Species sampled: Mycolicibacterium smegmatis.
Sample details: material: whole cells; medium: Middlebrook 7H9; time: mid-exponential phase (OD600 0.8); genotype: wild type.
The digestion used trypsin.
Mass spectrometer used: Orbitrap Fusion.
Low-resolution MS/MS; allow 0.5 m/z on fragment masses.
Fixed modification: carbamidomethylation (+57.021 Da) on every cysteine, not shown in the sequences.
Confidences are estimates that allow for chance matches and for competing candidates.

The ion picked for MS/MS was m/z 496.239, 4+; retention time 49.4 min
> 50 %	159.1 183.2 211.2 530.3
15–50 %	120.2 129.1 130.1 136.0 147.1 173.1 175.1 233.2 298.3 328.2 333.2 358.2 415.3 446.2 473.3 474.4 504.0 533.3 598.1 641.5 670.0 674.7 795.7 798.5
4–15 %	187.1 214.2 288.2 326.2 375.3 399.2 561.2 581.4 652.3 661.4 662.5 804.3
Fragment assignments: {"y1 +K": 147.1, "y2 +W": 333.2, "y3 +L": 446.2, "y4 +S": 533.3, "y5 +Q": 661.4, "y6 +H": 798.5, "y8++ +HA": 504.0, "y10++ +GM": 598.1, "y10+++": 399.2, "y11++ +S": 641.5, "y12++ +G": 670.0, "b2 +PL": 211.2, "b3 +F": 358.2, "b4 +G": 415.3, "b5 +D": 530.3, "y1-H2O": 129.1, "y1-NH3": 130.1, "b13-H2O++": 652.3, "a2": 183.2, "Imm-F": 120.2, "Imm-W": 159.1}
Call: PLFGDNGSGMHAHQSLWK, very strong, 99%
Modified residues: none | Molecular formula: C88H128N26O25S | Theoretical neutral mass: 1980.9265 Da | Intensity explained: 73% | Bond coverage: 14 of 17 | Protein's organism: Mycolicibacterium smegmatis | Residues the ladder does not order: P1-L2, G9-M10, H11-A12